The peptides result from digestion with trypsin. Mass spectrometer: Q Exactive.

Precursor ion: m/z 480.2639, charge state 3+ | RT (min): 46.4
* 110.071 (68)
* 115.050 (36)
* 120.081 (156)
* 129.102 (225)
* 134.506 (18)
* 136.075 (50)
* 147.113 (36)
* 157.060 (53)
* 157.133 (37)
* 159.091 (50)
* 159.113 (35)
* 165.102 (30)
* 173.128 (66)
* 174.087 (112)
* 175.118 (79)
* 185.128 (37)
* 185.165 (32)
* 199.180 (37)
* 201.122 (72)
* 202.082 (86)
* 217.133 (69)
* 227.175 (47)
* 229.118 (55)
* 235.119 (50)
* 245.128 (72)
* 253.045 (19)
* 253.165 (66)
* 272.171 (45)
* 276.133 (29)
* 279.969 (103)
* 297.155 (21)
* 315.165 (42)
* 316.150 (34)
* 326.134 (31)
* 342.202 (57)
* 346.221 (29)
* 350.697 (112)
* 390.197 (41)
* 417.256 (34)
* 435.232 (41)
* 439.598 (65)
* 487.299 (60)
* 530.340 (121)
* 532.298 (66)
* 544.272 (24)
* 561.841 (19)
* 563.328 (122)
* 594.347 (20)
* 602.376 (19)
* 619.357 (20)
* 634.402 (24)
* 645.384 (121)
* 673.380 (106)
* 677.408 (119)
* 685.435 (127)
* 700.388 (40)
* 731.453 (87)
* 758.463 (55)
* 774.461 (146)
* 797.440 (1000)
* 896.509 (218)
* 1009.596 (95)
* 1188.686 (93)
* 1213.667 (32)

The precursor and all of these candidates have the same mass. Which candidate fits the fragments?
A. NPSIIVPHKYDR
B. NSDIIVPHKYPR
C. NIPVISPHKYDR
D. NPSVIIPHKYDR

Option B.

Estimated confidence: 99%
Assignments: 175.118 (y1); 272.171 (y2); 435.232 (y3); 563.328 (y4); 700.388 (y5); 350.697 (y5++); 797.440 (y6); 896.509 (y7); 1009.596 (y8); 561.841 (y9++); 619.357 (y10++); 202.082 (b2); 174.087 (a2); 199.180 (int II-CO); 201.122 (int DI-CO); 227.175 (int II); 229.118 (int DI); 235.119 (int PH); 316.150 (int SDI); 342.202 (int DII); 110.071 (imm. H); 136.075 (imm. Y)